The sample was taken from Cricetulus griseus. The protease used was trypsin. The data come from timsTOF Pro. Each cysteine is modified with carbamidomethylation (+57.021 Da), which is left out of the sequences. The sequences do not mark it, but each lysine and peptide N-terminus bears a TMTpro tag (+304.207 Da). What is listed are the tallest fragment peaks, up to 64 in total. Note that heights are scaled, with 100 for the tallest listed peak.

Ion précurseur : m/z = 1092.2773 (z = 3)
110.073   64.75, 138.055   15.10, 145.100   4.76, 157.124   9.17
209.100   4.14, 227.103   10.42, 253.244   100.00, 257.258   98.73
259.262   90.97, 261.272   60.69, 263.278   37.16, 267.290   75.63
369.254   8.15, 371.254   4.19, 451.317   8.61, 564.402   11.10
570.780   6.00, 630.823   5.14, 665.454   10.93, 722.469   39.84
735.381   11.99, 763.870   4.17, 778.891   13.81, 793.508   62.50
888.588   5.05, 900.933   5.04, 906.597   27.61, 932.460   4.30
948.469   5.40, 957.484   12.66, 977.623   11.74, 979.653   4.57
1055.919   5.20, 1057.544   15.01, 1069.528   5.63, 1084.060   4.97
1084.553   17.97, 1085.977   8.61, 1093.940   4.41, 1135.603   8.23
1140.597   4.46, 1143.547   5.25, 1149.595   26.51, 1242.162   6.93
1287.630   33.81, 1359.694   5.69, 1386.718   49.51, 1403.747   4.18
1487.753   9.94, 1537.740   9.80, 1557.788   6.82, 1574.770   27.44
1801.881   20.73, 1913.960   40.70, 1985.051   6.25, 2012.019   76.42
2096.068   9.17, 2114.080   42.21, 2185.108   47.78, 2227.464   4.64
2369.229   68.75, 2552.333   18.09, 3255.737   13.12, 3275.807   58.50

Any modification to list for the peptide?
No modification to report.

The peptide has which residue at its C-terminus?
It is lysine (K).

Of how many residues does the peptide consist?
The peptide is 26 residues long.

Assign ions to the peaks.
110.073 → imm H
227.103 → int(PE)
451.317 → y1
564.402 → y2
570.780 → b8(2+)
665.454 → y3
722.469 → y4
735.381 → b11-H2O(2+)
778.891 → b12-H2O(2+)
793.508 → y5
888.588 → y6-H2O
900.933 → b14(2+)
906.597 → y6
932.460 → b6
948.469 → b15-H2O(2+)
957.484 → b15(2+)
977.623 → y7
1057.544 → b17(2+)
1069.528 → b7
1084.060 → b18-H2O(2+)
1084.553 → b18-NH3(2+)
1140.597 → b19-H2O(2+)
1149.595 → b19(2+)
1287.630 → b9
1386.718 → b10
1403.747 → b25-H2O(2+)
1487.753 → b11
1574.770 → b12
1913.960 → b15
2096.068 → b17-H2O
2114.080 → b17
2185.108 → b18
2369.229 → b20

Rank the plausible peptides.
DANPETHAFVTSPEIVTALAIAGTLK [secure]

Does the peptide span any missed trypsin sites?
None.

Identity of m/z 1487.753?
m/z 1487.753 = b11; the first 11 residues (DANPETHAFVT), charge 1+.

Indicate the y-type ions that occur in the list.
y1, y2, y3, y4, y5, y6 and y7.